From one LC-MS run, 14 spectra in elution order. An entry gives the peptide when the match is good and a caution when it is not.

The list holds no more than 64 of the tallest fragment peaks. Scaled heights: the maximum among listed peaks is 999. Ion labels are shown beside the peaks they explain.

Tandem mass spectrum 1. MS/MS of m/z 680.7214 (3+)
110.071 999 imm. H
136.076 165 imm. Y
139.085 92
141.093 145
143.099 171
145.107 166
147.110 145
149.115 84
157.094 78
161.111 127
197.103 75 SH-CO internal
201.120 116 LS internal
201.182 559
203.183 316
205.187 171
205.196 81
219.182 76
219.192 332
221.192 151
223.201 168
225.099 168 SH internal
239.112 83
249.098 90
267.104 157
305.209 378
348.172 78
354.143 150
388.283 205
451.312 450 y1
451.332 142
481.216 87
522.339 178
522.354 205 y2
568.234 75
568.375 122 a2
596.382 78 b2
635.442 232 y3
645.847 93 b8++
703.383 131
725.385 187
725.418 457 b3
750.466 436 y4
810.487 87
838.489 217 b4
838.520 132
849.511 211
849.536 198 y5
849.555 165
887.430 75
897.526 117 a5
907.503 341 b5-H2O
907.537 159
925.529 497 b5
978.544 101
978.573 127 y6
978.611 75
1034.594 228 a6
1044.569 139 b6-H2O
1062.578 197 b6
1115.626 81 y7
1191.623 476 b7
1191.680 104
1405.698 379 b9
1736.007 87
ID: K[iTRAQ8plex]YELSHEVDLAK[iTRAQ8plex], good, 95%
Error: -4.4 ppm; Bonds covered: 10 of 11; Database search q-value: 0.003; Protein: Legume lectin domain-containing protein (Ahy_A09g041451, A0A445BCT0)

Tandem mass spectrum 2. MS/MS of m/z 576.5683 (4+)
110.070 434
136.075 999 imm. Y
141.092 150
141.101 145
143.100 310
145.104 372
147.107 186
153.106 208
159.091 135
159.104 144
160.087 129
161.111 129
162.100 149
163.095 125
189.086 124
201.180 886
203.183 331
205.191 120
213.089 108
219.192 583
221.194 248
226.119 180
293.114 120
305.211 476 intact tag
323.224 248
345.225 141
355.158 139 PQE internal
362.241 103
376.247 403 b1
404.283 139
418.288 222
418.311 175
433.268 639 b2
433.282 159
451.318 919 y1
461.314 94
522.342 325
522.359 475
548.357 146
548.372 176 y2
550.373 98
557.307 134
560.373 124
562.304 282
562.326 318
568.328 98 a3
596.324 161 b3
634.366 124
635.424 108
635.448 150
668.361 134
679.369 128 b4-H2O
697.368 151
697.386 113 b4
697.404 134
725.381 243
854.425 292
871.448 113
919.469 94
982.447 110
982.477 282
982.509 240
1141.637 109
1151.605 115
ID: [iTRAQ8plex]-AGYTPQEEVAIYQPK[iTRAQ8plex] selected as M+1, fair, 65%

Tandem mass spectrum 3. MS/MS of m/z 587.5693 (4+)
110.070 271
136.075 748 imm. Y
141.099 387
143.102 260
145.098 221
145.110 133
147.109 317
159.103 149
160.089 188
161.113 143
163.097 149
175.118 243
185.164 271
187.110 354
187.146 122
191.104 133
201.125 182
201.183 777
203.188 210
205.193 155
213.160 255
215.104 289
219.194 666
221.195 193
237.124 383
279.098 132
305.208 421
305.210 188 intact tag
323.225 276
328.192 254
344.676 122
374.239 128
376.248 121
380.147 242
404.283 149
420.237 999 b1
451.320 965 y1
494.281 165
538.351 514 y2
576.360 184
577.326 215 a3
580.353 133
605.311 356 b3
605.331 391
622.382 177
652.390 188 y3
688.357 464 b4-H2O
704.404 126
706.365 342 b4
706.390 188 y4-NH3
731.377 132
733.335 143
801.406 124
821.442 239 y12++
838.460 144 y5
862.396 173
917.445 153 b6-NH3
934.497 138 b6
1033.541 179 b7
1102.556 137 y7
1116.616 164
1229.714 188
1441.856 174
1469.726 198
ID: [iTRAQ8plex]-N[Deamidated]GQTLN[Deamidated]VLVTYDANSK[iTRAQ8plex], firm, 98%
Error: -2.0 ppm; Bonds covered: 10 of 15; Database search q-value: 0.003; Protein: Mannose/glucose-binding lectin (B4UWC8)

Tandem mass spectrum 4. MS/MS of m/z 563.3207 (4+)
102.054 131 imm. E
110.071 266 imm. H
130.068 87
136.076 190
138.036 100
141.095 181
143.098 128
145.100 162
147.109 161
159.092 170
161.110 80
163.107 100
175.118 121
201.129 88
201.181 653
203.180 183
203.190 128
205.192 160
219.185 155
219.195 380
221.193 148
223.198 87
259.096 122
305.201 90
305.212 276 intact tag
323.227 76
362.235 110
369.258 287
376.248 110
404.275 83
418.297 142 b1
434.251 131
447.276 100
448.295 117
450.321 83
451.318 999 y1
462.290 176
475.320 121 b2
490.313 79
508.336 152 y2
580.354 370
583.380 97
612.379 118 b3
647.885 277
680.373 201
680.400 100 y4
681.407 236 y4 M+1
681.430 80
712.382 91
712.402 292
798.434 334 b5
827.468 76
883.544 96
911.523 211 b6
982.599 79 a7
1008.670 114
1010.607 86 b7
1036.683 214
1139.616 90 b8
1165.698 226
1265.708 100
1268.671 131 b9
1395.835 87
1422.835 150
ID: [iTRAQ8plex]-LGHADLVEEVSLGDGK[iTRAQ8plex] selected as M+3, firm, 99%
Bonds covered: 11 of 15; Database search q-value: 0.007

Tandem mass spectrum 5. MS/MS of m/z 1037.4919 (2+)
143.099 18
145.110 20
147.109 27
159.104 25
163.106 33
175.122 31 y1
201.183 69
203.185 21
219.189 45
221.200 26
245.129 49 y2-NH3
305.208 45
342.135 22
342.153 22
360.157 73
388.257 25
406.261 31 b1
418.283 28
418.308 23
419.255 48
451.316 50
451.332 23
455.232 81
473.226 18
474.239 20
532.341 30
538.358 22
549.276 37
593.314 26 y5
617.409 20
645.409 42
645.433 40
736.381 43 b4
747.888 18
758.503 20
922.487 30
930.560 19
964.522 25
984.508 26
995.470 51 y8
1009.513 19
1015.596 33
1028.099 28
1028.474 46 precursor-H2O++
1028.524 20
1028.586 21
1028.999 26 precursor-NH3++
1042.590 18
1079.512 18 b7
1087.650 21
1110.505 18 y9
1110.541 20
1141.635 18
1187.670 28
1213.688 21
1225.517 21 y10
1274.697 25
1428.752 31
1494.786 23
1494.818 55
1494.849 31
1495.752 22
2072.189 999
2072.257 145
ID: [iTRAQ8plex]-TTNDIN[Deamidated]DSWESMISR, fair, 80%

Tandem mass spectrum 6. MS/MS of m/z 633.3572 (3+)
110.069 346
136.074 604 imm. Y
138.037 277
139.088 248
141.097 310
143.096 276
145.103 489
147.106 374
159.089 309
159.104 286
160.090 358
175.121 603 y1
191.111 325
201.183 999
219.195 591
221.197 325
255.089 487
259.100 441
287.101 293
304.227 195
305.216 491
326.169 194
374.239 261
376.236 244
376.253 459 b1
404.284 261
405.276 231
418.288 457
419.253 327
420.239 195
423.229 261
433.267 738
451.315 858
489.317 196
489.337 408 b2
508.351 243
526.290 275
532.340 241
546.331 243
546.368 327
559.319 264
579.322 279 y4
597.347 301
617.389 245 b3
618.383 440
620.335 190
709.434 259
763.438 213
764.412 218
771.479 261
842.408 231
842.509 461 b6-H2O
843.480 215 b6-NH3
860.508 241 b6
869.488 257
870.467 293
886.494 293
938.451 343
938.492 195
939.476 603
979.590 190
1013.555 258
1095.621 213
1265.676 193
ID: [iTRAQ8plex]-AIQVGSVPFDQYLR selected as M+1, tentative, 60%

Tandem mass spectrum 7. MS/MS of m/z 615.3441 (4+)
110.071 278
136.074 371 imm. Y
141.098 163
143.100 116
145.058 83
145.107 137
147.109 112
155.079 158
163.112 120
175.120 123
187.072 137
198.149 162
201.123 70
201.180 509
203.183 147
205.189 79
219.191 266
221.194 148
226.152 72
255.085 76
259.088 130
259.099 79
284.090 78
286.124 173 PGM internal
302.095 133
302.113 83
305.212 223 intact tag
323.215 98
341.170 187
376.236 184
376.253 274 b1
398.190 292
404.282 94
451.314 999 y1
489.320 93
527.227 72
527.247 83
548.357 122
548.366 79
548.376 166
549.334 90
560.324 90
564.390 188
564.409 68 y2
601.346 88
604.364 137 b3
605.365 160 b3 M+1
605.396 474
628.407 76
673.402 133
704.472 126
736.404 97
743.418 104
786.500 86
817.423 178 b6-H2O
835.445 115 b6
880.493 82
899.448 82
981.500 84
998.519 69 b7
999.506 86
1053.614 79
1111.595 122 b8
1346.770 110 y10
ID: [iTRAQ8plex]-ALDGSSYLPGMVGLNNIK[iTRAQ8plex] selected as M+1, tentative, 60%; or [iTRAQ8plex]-ALDGSSYLPGMVGLN[Deamidated]NIK[iTRAQ8plex], speculative, 10%; or [iTRAQ8plex]-ALDGSSYLPGMVGLNN[Deamidated]IK[iTRAQ8plex], speculative, 10%
Either deamidation, or the instrument picked a heavier isotope.

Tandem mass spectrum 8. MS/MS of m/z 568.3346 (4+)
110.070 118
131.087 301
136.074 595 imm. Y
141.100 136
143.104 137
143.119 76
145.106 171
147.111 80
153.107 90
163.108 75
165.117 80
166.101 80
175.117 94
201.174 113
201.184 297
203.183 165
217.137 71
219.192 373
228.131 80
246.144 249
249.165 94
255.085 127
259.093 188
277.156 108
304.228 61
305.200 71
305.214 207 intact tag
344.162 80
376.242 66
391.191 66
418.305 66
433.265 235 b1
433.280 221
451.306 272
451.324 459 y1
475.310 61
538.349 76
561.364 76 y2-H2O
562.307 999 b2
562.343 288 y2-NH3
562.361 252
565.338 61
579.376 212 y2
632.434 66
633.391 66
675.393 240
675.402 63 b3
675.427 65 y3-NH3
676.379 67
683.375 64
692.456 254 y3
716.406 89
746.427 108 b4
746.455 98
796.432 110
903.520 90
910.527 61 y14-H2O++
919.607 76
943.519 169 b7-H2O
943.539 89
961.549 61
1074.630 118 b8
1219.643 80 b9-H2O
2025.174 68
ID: [iTRAQ8plex]-QELAGTGIYLN[Deamidated]ILQK[iTRAQ8plex], fair, 75%; or [iTRAQ8plex]-QELAGTGIYLNILQK[iTRAQ8plex] selected as M+1, speculative, 15%
Either deamidation, or the instrument picked a heavier isotope.

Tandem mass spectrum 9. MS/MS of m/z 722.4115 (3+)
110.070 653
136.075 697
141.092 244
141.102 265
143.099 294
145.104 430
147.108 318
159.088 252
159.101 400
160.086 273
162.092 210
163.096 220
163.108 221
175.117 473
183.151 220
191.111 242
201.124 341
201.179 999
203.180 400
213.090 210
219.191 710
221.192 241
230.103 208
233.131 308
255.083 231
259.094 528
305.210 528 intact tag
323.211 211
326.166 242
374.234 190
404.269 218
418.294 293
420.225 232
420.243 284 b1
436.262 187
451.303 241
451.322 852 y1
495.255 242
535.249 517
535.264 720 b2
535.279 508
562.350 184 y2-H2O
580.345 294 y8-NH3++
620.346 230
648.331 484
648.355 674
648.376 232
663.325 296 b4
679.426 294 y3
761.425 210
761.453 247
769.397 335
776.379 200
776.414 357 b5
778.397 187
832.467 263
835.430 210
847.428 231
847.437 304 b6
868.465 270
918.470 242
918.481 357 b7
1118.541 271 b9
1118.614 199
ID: [iTRAQ8plex]-N[Deamidated]DAGLAAAELALAVEK[iTRAQ8plex], firm, 99%
Error: -3.4 ppm; Bonds covered: 9 of 15; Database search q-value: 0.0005

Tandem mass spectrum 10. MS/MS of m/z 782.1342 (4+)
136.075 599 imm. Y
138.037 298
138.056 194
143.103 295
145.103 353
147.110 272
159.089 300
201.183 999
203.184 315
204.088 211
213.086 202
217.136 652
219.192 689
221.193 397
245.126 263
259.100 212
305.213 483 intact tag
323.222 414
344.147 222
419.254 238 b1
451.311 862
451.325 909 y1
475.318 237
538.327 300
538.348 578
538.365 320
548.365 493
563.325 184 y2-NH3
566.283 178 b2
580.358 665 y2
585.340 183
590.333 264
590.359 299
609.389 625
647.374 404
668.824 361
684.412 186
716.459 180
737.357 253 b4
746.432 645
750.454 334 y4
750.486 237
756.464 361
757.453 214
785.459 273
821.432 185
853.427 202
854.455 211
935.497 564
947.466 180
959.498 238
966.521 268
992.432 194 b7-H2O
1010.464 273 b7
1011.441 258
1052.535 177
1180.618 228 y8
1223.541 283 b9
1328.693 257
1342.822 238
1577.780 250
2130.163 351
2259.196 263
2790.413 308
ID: [iTRAQ8plex]-NM[Oxidation]GNTGDVNLYAQMIDDAEGLEK[iTRAQ8plex] selected as M+3, fair, 70%; or [iTRAQ8plex]-NM[Oxidation]GNTGDVNLYAQ[Deamidated]MIDDAEGLEK[iTRAQ8plex] selected as M+2, speculative, 15%
Either deamidation, or the instrument picked a heavier isotope.

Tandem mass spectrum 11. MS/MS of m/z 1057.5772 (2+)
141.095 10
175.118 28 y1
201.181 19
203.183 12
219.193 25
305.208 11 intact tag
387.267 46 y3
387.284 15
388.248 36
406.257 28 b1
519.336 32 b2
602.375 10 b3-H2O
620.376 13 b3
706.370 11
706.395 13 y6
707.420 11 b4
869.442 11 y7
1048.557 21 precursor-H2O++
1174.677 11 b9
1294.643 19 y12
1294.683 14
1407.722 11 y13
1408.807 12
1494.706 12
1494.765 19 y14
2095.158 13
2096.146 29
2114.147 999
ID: [iTRAQ8plex]-TLTSLN[Ammonia-loss]GVTAYGFDLVR, fair, 70%

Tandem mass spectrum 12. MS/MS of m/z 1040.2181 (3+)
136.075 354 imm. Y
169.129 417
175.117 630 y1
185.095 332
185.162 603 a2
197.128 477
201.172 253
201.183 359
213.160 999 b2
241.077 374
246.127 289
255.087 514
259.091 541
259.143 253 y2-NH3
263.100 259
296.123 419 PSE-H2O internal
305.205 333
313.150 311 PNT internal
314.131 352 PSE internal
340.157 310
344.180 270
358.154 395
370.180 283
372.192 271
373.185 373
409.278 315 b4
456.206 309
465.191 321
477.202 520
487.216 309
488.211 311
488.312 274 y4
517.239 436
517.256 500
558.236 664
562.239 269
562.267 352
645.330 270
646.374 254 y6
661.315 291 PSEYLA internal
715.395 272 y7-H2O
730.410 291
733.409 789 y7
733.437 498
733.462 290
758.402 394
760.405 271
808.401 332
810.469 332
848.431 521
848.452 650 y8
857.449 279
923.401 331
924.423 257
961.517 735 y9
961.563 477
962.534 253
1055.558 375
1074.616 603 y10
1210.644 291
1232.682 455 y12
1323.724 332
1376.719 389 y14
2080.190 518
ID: VLVPVPSEYLAFDPNTGSGTIIDSGTVITR, good, 90%
Error: +2.9 ppm; Bonds covered: 11 of 29; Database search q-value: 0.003

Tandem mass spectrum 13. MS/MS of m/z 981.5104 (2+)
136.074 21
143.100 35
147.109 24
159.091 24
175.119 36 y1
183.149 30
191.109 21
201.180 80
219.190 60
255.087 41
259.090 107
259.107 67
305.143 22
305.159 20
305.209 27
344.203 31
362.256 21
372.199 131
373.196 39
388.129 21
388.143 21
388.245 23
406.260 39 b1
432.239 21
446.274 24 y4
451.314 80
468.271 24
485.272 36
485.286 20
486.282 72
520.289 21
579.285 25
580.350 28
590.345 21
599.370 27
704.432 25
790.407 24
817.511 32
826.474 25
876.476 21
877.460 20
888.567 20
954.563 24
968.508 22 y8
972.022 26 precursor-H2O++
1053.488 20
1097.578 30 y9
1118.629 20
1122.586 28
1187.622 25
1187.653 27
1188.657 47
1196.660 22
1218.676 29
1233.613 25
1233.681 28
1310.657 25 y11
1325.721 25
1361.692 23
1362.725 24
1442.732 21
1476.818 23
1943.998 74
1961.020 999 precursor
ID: [iTRAQ8plex]-TNMNVEEVFFSIAR selected as M+1, fair, 70%

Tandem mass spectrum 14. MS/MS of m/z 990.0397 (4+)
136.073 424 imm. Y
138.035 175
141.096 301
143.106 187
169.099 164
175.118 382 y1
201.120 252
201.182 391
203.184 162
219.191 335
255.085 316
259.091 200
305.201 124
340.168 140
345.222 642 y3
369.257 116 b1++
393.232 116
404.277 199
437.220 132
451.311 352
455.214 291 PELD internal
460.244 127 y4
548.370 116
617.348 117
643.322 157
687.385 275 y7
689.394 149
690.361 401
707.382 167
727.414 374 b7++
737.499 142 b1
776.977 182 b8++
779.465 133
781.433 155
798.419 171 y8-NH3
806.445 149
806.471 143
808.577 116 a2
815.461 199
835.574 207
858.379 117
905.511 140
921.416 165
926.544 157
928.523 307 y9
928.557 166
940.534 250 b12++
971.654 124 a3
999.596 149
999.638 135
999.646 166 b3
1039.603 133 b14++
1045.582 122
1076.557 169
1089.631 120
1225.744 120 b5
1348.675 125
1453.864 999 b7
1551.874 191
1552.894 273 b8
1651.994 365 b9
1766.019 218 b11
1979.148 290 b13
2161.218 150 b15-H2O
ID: [iTRAQ8plex]-K[iTRAQ8plex]VYPELDVVGGNVVTMYQAENLIQAGVDGLR selected as M+1, good, 85%; or [iTRAQ8plex]-K[iTRAQ8plex]VYPELDVVGGNVVTMYQAEN[Deamidated]LIQAGVDGLR, speculative, 10%
Either deamidation, or the instrument picked a heavier isotope.
Bonds covered: 15 of 30; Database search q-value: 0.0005

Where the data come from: Derived from Arachis hypogaea. Sample conditions: run type: fraction series; material: shell; extract: high-pH reversed-phase peptide fraction; itraq channels: mixed treatment conditions. The digesting enzyme was trypsin. MS used: TripleTOF 5600.